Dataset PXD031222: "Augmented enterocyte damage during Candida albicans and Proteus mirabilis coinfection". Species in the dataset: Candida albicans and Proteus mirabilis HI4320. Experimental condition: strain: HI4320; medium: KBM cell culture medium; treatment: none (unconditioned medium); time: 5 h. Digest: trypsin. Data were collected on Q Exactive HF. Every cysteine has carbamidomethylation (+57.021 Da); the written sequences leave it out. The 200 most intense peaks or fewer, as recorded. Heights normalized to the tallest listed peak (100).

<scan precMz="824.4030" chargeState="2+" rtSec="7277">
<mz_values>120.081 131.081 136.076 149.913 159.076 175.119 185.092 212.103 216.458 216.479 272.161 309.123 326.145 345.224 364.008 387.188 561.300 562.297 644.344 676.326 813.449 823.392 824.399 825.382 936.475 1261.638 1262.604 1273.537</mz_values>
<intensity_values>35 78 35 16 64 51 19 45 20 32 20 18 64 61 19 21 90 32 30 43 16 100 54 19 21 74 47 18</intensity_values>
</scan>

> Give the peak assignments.
y1 +R 175.119, y3 +GI 345.224, y5 +SE 561.300, y6 +D 676.326, y8 +IF 936.475, b2 +SA 159.076, b3 +L 272.161, b4 +D 387.188, a2 131.081, precursor++ 824.399, int(PN) 212.103, int(PNN) 326.145, Imm-F 120.081

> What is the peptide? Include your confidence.
SALDPNNIFDSEGIR (very high, 99%)

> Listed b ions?
b2, b3 and b4.

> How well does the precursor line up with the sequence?
Calc. m/z 824.4023, error +0.9 ppm.

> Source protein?
Membrane protein (PMI2647, B4EY15, Proteus mirabilis), residues 190 to 204.